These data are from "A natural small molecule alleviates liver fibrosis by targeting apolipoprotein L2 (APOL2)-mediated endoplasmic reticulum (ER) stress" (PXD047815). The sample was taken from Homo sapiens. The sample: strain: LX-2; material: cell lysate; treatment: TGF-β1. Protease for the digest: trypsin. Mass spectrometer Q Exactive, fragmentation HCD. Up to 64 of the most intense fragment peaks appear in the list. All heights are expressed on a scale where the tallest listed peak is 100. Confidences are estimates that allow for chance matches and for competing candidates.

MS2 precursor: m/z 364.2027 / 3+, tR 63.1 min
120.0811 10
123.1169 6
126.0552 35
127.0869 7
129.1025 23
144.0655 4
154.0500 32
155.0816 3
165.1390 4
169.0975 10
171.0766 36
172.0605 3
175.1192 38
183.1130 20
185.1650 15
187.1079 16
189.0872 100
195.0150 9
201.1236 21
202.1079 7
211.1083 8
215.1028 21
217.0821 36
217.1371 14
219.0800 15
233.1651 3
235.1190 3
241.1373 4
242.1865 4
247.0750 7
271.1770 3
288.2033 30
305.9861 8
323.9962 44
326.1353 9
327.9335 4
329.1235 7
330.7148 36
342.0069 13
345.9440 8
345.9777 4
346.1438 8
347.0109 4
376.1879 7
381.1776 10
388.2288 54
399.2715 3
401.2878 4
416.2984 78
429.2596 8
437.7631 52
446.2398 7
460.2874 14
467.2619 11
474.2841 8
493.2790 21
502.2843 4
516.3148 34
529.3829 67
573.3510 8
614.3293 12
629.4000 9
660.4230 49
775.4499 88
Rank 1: SEVDMLKIR (99%)
Elemental formula: C46H83N13O15S
Calculated mass: 1089.5852 Da
Mass error: +1.0 ppm
Intensity explained: 59%
Measured neutral mass: 1089.586 Da
What each peak is: 175.1192 is y(1) | 187.1079 is int(VD-CO) | 189.0872 is a(2) | 215.1028 is int(VD) | 217.0821 is b(2) | 219.0800 is int(DM-CO) | 242.1865 is int(LK) | 247.0750 is int(DM) | 271.1770 is y(2)-NH3 | 288.2033 is y(2) | 330.7148 is y(5)^2 | 346.1438 is int(VDM) | 388.2288 is y(6)^2 | 399.2715 is y(3)-NH3 | 416.2984 is y(3) | 437.7631 is y(7)^2 | 493.2790 is y(8)-H2O^2 | 502.2843 is y(8)^2 | 529.3829 is y(4) | 660.4230 is y(5) | 775.4499 is y(6)